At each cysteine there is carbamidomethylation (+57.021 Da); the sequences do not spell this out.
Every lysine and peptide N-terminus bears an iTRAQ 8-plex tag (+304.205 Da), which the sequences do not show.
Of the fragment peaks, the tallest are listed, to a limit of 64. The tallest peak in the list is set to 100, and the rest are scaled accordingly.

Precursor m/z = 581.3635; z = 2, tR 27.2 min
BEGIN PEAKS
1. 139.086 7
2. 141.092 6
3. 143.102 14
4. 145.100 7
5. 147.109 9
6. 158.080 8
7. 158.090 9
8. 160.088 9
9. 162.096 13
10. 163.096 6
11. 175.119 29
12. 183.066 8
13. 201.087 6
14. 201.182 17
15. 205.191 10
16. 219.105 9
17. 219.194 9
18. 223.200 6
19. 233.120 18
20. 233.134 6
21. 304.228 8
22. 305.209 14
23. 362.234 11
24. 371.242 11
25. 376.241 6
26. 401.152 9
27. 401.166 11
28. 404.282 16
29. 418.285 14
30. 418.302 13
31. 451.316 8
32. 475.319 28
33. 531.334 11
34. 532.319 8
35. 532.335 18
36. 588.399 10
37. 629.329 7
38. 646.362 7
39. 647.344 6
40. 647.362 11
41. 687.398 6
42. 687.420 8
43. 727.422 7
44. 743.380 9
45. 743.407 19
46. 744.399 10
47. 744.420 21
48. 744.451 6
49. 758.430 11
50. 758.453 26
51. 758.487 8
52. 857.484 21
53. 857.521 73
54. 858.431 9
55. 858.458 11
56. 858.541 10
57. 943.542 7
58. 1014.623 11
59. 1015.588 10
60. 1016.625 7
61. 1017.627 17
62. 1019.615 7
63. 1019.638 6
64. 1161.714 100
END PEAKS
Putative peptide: VALNTLAR, probability 0.80; VALATLNR, probability 0.05
Peaks accounted for (top candidate):
| m/z | ion |
|---|---|
| 175.119 | y1 |
| 475.319 | b2 |
| 758.453 | y7 |
| 404.282 | b1 |
| 588.399 | b3 |
| 158.090 | y1-NH3 |
| 687.420 | y6 |

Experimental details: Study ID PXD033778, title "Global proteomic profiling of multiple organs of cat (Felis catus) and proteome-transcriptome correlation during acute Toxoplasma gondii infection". Organism(s): Felis catus. Recorded for this sample: time: 7 days post-infection. The digesting enzyme was trypsin. Acquisition instrument: TripleTOF 5600.